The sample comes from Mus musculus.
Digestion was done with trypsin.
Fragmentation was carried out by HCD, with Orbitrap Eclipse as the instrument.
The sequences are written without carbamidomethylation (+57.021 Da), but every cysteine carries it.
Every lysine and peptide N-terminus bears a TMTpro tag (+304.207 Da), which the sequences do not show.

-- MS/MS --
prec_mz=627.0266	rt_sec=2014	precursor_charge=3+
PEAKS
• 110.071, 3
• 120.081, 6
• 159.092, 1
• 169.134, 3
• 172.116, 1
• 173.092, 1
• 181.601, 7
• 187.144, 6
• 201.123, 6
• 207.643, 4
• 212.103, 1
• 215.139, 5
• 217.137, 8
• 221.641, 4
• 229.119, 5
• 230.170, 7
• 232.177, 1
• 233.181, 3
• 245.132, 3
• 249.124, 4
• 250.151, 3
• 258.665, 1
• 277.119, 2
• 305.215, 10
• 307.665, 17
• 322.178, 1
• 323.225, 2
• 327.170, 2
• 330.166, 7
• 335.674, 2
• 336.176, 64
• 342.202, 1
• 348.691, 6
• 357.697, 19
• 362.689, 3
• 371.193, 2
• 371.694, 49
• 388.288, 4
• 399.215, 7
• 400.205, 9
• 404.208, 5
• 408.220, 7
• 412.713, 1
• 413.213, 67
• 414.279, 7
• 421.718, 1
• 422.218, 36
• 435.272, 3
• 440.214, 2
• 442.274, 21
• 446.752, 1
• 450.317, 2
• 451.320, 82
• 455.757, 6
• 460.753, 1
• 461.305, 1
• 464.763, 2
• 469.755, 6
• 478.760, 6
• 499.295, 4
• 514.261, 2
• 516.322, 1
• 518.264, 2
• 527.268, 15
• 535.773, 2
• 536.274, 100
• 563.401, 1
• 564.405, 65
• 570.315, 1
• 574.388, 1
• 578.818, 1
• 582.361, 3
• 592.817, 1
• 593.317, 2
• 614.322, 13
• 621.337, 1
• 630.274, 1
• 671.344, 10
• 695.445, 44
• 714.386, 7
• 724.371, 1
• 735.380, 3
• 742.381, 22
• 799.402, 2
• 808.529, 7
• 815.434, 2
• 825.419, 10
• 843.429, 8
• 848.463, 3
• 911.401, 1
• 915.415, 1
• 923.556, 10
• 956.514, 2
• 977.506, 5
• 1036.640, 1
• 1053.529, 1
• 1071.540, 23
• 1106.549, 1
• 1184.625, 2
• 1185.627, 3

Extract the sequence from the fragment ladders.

Charge 3+ and m/z 627.0266 put the neutral mass of the precursor at 1878.058 Da.

Take water plus a proton (19.018) as the start and read the y series from the C-terminus:
y1 451.320: +432.302 = K(+304.21)
y2 564.405: +113.085 = L/I
y3 695.445: +131.040 = M
y4 808.529: +113.084 = L/I
y5 923.556: +115.027 = D
y6 1036.640: +113.084 = L/I
Between the last y ion and the whole peptide (MH+): 842.43 = residues not identified by this step

In the b series, reading runs from the N-terminus and begins at a proton (1.007):
b1 442.274: +441.267 = H with the terminal +304.21
b2 499.295: +57.021 = G
b3 614.322: +115.027 = D
b4 671.344: +57.022 = G
b5 742.381: +71.037 = A
b6 843.429: +101.048 = T
b7 956.514: +113.085 = L/I
b8 1071.540: +115.026 = D
b9 1184.625: +113.085 = L/I
Subtract the last b ion from the whole peptide (MH+, less water): 676.43 = residues not identified by this step

The peptide HGDGATLDIMLK is the match, with a theoretical mass of 1878.053 Da. Telling L from I takes more than these masses.

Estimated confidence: 0.99
What each peak is:
mz,ion
536.274,b_8^2+
451.320,y_1
413.213,b_6-H2O^2+
564.405,y_2
336.176,b_4^2+
371.694,b_5^2+
695.445,y_3
422.218,b_6^2+
1071.540,b_8
742.381,b_5
442.274,b_1
307.665,b_3^2+
527.268,b_8-H2O^2+
614.322,b_3
825.419,b_6-H2O
923.556,y_5
671.344,b_4
305.215,intact tag
217.137,int IM-CO
843.429,b_6
808.529,y_4
330.166,int TLD
714.386,a_5
414.279,a_1
469.755,b_7-H2O^2+
478.760,b_7^2+
201.123,int LD-CO
187.144,int TL-CO
215.139,int TL
229.119,int LD
499.295,b_2
221.641,b_1^2+
250.151,b_2^2+
110.071,immonium H
362.689,b_5-H2O^2+
1185.627,b_9 isotope
245.132,int IM
956.514,b_7
815.434,a_6
1184.625,b_9
327.170,b_4-H2O^2+
1053.529,b_8-H2O
724.371,b_5-H2O
342.202,int LDI
1036.640,y_6
592.817,b_9^2+
173.092,int AT